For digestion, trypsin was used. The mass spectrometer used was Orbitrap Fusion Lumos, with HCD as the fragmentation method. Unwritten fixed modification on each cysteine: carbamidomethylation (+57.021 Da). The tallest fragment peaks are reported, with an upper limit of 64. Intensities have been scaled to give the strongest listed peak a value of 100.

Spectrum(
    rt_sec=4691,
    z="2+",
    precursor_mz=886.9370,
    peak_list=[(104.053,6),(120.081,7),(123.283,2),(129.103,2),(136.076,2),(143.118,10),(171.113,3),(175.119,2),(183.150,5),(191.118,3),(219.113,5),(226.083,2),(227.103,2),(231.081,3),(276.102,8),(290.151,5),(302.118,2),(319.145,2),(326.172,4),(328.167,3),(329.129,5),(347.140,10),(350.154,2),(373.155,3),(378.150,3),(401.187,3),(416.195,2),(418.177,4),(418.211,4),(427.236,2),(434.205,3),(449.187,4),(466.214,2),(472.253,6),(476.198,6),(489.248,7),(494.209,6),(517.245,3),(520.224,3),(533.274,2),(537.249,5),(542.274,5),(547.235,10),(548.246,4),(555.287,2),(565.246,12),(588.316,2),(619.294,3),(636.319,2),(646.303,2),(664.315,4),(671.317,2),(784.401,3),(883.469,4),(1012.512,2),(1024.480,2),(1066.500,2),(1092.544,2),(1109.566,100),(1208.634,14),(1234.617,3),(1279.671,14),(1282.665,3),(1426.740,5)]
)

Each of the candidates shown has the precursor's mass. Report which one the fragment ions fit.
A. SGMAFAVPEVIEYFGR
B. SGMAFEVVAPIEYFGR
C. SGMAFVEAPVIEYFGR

Answer: A
Matched ions (b and y): 16 for A, 9 for B and 10 for C.

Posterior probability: 0.99
What each peak is:
ion	m/z
imm M	104.053
imm F	120.081
imm Y	136.076
internal AV-CO	143.118
internal AV	171.113
y1	175.119
internal AF-CO	191.118
internal AF	219.113
internal PE	227.103
b3	276.102
internal AFA	290.151
a4	319.145
internal VPE	326.172
b4-H2O	329.129
b4	347.140
internal MAF	350.154
a5	466.214
b5-H2O	476.198
b5	494.209
a6	537.249
y4	542.274
b6-H2O	547.235
y9 2+	555.287
b6	565.246
a7	636.319
b7-H2O	646.303
b7	664.315
y5	671.317
y6	784.401
y7	883.469
y8	1012.512
y9-NH3	1092.544
y9	1109.566
y10	1208.634
y11	1279.671
y12	1426.740